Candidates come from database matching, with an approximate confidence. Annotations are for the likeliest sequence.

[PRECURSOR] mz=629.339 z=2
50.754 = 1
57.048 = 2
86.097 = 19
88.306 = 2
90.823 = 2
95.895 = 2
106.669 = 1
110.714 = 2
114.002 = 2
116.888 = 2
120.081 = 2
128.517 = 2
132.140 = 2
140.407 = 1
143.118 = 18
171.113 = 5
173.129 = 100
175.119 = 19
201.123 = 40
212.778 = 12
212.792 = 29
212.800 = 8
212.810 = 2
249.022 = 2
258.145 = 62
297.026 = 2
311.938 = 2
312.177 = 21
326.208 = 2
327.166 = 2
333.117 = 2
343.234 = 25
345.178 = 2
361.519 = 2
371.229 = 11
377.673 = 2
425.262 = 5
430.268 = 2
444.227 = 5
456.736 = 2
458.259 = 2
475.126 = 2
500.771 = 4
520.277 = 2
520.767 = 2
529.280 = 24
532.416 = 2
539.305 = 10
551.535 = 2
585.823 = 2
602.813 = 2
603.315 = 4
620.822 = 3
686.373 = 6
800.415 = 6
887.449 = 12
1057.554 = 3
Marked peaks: y1 +R at 175.119, y2 +H at 312.177, y3 +I at 425.262, y4 +N at 539.305, y5 +F at 686.373, y6 +N at 800.415, y7 +S at 887.449, y7²⁺ at 444.227, y8²⁺ +I at 500.771, y9 +G at 1057.554, y9²⁺ at 529.280, y10²⁺ +I at 585.823, b2 +SI at 201.123, b3 +G at 258.145, b4 +I at 371.229, b5 +S at 458.259, y9-H2O²⁺ at 520.277, y9-NH3²⁺ at 520.767, a2 at 173.129, a4 at 343.234, a5 at 430.268, precursor-NH3²⁺ at 620.822, int(IG-CO) at 143.118, int(IG) at 171.113, imm L/I at 86.097, imm F at 120.081
Possible peptides:
- SIGISNFNIHR: 99%
Modifications: none; Elemental formula: C55H88N18O16; Intensity explained: 80%; Protein: Alcohol dehydrogenase (NADP ) (CNAG_01896, J9VUF9); Position in protein: 165-175; Measured neutral mass: 1256.663 Da

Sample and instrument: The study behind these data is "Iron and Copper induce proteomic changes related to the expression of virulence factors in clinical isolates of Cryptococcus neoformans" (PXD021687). Sample from Cryptococcus neoformans VNI. Recorded for this sample: strain: clinical isolate 2807 (VNI); material: cytoplasmic protein extract of yeast cells; medium: minimal medium. Enzyme used for proteolysis: trypsin. Run on Q Exactive HF.